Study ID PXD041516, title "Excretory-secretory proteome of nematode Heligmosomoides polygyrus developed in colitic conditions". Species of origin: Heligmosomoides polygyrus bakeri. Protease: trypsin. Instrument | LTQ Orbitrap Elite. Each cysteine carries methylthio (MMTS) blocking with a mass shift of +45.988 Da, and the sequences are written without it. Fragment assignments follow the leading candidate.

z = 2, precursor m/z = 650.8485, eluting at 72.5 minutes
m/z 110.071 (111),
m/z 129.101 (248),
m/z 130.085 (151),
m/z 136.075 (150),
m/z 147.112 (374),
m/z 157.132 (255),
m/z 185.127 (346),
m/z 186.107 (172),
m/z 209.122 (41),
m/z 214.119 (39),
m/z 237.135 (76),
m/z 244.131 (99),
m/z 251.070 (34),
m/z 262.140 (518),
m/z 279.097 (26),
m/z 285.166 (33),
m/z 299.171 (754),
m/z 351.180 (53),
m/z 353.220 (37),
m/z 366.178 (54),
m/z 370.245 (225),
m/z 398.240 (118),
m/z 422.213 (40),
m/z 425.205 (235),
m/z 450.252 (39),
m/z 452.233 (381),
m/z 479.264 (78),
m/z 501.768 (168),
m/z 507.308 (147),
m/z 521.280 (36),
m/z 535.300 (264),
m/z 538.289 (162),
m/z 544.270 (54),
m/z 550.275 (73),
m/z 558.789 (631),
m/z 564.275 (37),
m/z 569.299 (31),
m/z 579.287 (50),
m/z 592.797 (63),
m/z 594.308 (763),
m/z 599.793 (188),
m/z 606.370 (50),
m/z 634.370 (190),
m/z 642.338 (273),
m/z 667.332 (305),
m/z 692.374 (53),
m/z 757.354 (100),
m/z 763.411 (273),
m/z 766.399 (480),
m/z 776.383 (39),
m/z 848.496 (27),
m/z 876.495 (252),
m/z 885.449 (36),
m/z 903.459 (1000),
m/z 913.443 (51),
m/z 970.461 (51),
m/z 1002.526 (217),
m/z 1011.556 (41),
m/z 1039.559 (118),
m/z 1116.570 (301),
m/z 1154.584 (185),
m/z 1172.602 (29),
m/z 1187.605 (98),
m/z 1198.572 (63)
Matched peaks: y1 147.112; y2 262.140; y3 425.205; y4 538.289; y5 667.332; y6 766.399; y7 903.459; y7^2 452.233; y8 1002.526; y8^2 501.768; y9 1116.570; y9^2 558.789; y10 1187.605; y10^2 594.308; b2 185.127; b3 299.171; b4 398.240; b5 535.300; b6 634.370; b7 763.411; b8 876.495; b9 1039.559; b10 1154.584; y1-H2O 129.101; y1-NH3 130.085; y2-H2O 244.131; y7-H2O 885.449; y9-NH3^2 550.275; a2 157.132; a4 370.245; a5 507.308; a6 606.370; a8 848.496; prec-NH3^2 642.338; int(NV) 214.119; int(VH) 237.135; int(YD) 279.097; int(NVH) 351.180; int(HVE) 366.178; int(ANVH) 422.213; int(HVEL) 479.264; imm H 110.071; imm Y 136.075
Ranking: {"LANVHVELYDK": 0.99}
Modifications: none | Matched intensity: 89% | Backbone bonds with an ion: 10 of 10 | Protein's organism: Heligmosomoides polygyrus | Order taken from the database: none